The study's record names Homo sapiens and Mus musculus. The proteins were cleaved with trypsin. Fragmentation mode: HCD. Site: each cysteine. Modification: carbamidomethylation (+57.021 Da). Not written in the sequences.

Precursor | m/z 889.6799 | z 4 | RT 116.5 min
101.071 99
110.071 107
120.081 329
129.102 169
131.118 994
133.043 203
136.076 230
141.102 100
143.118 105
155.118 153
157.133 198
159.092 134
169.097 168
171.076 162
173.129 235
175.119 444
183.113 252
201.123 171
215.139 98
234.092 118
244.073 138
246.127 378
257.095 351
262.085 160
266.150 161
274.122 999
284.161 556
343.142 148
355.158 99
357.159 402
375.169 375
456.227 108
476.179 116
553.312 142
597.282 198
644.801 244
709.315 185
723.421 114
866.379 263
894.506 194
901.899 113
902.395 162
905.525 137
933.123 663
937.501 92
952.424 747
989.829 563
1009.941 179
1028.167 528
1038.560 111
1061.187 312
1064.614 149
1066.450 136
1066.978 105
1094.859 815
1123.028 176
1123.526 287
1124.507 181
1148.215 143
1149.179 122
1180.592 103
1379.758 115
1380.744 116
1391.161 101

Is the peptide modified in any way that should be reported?
Negative.

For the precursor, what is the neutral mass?
Neutral mass: 3554.690 Da; formula: (m/z − 1.00728) × 4.

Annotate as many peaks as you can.
274.122 -> b(2), 1094.859 -> y(29)³⁺, 952.424 -> y(16)²⁺, 933.123 -> y(24)³⁺, 989.829 -> y(26)³⁺, 1028.167 -> y(27)³⁺, 175.119 -> y(1), 357.159 -> b(3)-H2O, 246.127 -> a(2), 375.169 -> b(3), 120.081 -> imm. F, 1061.187 -> y(28)³⁺, 1123.526 -> y(9)-H2O, 866.379 -> y(14)²⁺, 183.113 -> int TV-H2O, 644.801 -> y(10)²⁺, 173.129 -> int TV-CO, 136.076 -> imm. Y, 133.043 -> imm. C(cam), 597.282 -> y(4), 709.315 -> y(11)²⁺, 1124.507 -> y(9)-NH3, 1009.941 -> y(17)²⁺, 1123.028 -> y(19)²⁺, 201.123 -> int TV, 169.097 -> int PA, 902.395 -> y(15)²⁺ M+1, 262.085 -> int CT, 1148.215 -> y(30)³⁺, 553.312 -> int PARLD, 244.073 -> int CT-H2O, 234.092 -> int CT-CO, 476.179 -> int CTVD, 901.899 -> y(15)²⁺, 456.227 -> b(4)-H2O, 141.102 -> int PA-CO, 355.158 -> y(5)-NH3²⁺, 101.071 -> imm. Q

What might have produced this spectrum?
ICTVDGIPARLDILDTAGQEEFGAMREQYMR
How sure: near certain

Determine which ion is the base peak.
m/z 274.122 = b(2); the first 2 residues (IC), charge 1+.

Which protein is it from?
Ras-related protein R-Ras (Rras, P10833, Mus musculus), residues 69 to 99.

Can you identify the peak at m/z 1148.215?
For m/z 1148.215, the assignment is y(30)³⁺: the last 30 residues (CTVDGIPARLDILDTAGQEEFGAMREQYMR), charge 3+.